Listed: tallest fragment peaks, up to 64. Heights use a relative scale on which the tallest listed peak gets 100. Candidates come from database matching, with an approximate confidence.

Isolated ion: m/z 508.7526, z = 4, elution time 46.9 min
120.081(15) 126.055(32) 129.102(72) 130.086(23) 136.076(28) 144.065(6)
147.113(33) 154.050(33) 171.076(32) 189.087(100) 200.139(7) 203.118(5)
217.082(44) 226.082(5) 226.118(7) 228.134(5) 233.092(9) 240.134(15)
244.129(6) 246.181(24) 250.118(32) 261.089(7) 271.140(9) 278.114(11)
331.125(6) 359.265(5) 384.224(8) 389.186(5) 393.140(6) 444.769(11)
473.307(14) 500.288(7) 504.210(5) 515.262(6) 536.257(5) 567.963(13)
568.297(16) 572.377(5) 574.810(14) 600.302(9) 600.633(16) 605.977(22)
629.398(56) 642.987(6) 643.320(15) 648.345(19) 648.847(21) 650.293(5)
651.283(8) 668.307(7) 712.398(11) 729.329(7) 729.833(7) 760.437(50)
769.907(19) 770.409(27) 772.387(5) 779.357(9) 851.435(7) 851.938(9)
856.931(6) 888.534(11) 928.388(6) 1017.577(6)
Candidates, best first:
  SENYDKFMEKMGVNIVK, confident
Precursor mass error: +0.4 ppm
Matched intensity: 75%
From protein: Fatty acid-binding protein, intestinal (FABP2, P12104)
Protein positions: 12-28
Protein's organism: Homo sapiens
Neutral mass: 2030.981 Da
Explained peaks:
120.081(15)[F immonium] 126.055(32)[unassigned] 129.102(72)[y1-H2O] 130.086(23)[y1-NH3] 136.076(28)[Y immonium] 144.065(6)[unassigned]
147.113(33)[y1] 154.050(33)[unassigned] 171.076(32)[unassigned] 189.087(100)[a2] 200.139(7)[internal-NI-CO] 203.118(5)[unassigned]
217.082(44)[b2] 226.082(5)[unassigned] 226.118(7)[unassigned] 228.134(5)[internal-NI] 233.092(9)[unassigned] 240.134(15)[unassigned]
244.129(6)[internal-DK] 246.181(24)[y2] 250.118(32)[internal-NY-CO] 261.089(7)[internal-ME] 271.140(9)[internal-GVN] 278.114(11)[internal-NY]
331.125(6)[b3] 359.265(5)[y3] 384.224(8)[internal-GVNI] 389.186(5)[internal-MEK] 393.140(6)[internal-NYD] 444.769(11)[y8++]
473.307(14)[y4] 500.288(7)[y9-H2O++] 504.210(5)[unassigned] 515.262(6)[unassigned] 536.257(5)[internal-KFME] 567.963(13)[y14+++]
568.297(16)[y14+++ isotope] 572.377(5)[y5] 574.810(14)[y10++] 600.302(9)[unassigned] 600.633(16)[unassigned] 605.977(22)[y15+++]
629.398(56)[y6] 642.987(6)[unassigned] 643.320(15)[unassigned] 648.345(19)[y11++] 648.847(21)[y11++ isotope] 650.293(5)[unassigned]
651.283(8)[unassigned] 668.307(7)[unassigned] 712.398(11)[y12++] 729.329(7)[unassigned] 729.833(7)[unassigned] 760.437(50)[y7]
769.907(19)[y13++] 770.409(27)[y13++ isotope] 772.387(5)[unassigned] 779.357(9)[unassigned] 851.435(7)[y14++] 851.938(9)[y14++ isotope]
856.931(6)[unassigned] 888.534(11)[y8] 928.388(6)[unassigned] 1017.577(6)[y9]

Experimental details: Sample from Homo sapiens. Enzymatic digestion was performed using trypsin. Tandem mass spectra were obtained by HCD.